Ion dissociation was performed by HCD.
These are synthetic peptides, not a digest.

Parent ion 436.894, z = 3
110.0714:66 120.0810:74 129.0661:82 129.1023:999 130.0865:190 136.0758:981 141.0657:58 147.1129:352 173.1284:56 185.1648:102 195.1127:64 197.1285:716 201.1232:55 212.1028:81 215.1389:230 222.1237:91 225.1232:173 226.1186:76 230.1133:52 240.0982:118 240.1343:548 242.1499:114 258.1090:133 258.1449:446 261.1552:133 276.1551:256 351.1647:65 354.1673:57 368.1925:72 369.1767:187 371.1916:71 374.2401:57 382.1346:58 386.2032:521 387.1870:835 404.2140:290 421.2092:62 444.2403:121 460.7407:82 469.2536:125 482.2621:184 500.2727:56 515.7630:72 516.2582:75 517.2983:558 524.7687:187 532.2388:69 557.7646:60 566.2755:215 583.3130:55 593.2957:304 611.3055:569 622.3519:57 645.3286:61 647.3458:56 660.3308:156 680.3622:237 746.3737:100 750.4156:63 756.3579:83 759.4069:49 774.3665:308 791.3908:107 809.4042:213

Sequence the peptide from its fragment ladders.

From precursor m/z 436.894 and charge 3+, the neutral mass comes to 1307.660 Da.

The y ions, taken from the C-terminus, build up from water plus a proton (19.018):
y1 147.1129: +128.0951 = K
y2 276.1551: +129.0422 = E
y3 404.2140: +128.0589 = Q
y4 517.2983: +113.0843 = L/I
y5 680.3622: +163.0639 = Y
y6 809.4042: +129.0420 = E
Step from the last y ion to MH+: 499.26 = a gap (residues unknown)

The steps fix <499.26>EYLQEK, where a mass stands for residues that they leave open. I and L are not distinguished.

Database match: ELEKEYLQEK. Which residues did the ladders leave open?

ELEK weighs 499.264, for the gap of 499.26.
Peptide mass: 1307.661 Da (calculated).

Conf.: 99%
Fragment annotation: 147.1129 [y1 +K] | 276.1551 [y2 +E] | 404.2140 [y3 +Q] | 517.2983 [y4 +L] | 680.3622 [y5 +Y] | 809.4042 [y6 +E] | 469.2536 [y7 2+ +K] | 500.2727 [b4] | 129.1023 [y1-H2O] | 130.0865 [y1-NH3] | 258.1449 [y2-H2O] | 386.2032 [y3-H2O] | 387.1870 [y3-NH3] | 791.3908 [y6-H2O] | 460.7407 [y7-NH3 2+] | 524.7687 [y8-H2O 2+] | 225.1232 [b2-H2O] | 354.1673 [b3-H2O] | 482.2621 [b4-H2O] | 611.3055 [b5-H2O] | 774.3665 [b6-H2O] | 215.1389 [a2] | 230.1133 [internal QE-CO] | 240.0982 [internal QE-H2O] | 242.1499 [internal LQ] | 258.1090 [internal QE] | 371.1916 [internal LQE] | 421.2092 [internal KEY] | 136.0758 [Imm-Y]